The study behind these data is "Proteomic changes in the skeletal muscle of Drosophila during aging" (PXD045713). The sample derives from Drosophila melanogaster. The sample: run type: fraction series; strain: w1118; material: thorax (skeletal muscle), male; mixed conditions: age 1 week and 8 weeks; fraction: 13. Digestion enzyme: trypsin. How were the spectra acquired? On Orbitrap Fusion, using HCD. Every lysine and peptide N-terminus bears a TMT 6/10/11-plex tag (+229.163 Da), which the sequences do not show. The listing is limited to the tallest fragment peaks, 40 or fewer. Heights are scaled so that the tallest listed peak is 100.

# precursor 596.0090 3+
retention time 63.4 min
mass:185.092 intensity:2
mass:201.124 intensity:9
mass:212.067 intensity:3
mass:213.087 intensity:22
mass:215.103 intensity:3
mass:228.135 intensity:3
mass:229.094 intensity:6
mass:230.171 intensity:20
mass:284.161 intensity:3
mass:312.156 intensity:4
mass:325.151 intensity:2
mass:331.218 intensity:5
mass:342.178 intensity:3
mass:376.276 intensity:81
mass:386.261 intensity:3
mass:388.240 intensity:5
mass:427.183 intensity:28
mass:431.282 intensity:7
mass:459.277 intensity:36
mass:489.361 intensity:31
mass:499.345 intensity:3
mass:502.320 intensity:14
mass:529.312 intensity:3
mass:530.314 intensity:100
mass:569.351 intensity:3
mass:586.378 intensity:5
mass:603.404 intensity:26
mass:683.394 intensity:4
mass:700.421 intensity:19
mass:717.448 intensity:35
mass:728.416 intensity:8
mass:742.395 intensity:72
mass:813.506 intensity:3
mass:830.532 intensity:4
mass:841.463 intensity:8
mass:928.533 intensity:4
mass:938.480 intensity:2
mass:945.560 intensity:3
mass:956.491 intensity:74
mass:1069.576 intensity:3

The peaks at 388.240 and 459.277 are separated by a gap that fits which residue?
The gap equals 71.037 and corresponds to alanine (A), which has a residue mass of 71.037.

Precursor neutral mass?
That works out to 1785.005 Da: (m/z − 1.00728) × 3.

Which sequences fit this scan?
TGAAPDVDINNIK [0.99]

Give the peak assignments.
m/z 185.092: int(PD-28)
m/z 213.087: int(PD)
m/z 215.103: int(DV)
m/z 228.135: int(IN)
m/z 229.094: int(NN)
m/z 230.171: intact tag
m/z 312.156: int(PDV)
m/z 331.218: b1
m/z 342.178: int(INN)
m/z 376.276: y1
m/z 388.240: b2
m/z 427.183: int(PDVD)
m/z 431.282: a3
m/z 459.277: b3
m/z 489.361: y2
m/z 502.320: a4
m/z 530.314: b4
m/z 586.378: y3-17
m/z 603.404: y3
m/z 700.421: y4-17
m/z 717.448: y4
m/z 742.395: b6
m/z 813.506: y5-17
m/z 830.532: y5
m/z 841.463: b7
m/z 928.533: y6-17
m/z 938.480: b8-18
m/z 945.560: y6
m/z 956.491: b8
m/z 1069.576: b9